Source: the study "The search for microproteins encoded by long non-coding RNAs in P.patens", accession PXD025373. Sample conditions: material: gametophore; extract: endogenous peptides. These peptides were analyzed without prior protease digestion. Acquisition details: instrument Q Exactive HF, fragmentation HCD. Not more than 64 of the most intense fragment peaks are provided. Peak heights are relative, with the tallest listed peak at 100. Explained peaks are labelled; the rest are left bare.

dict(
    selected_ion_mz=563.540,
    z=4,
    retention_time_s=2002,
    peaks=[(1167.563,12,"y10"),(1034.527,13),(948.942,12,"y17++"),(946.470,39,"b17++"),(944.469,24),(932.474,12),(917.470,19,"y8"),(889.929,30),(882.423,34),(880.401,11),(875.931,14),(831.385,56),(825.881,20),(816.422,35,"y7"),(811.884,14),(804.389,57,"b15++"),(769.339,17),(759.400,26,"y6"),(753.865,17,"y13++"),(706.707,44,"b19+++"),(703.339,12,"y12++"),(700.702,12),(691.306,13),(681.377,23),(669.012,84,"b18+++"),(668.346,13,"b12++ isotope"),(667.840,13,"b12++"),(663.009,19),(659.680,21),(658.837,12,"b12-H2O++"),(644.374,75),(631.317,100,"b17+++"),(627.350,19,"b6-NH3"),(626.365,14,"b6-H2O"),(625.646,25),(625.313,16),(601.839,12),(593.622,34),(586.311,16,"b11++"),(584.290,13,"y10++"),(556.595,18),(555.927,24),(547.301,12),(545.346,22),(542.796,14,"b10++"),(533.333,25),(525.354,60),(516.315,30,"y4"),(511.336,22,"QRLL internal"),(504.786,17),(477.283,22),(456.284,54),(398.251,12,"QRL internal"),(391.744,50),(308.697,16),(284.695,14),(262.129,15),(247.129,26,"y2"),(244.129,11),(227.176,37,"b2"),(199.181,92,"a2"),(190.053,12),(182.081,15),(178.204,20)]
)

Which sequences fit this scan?
IIKGTMTTTHSYTGDQRLLD
Probability correct: 99%
Also possible: none

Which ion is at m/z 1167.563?
The annotation at m/z 1167.563 is y10, which stands for the last 10 residues (SYTGDQRLLD), charge 1+.

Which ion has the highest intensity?
m/z 631.317 represents b17+++, namely the first 17 residues (IIKGTMTTTHSYTGDQR), charge 3+.

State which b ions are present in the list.
b2, b10, b11, b12, b15, b17, b18 and b19.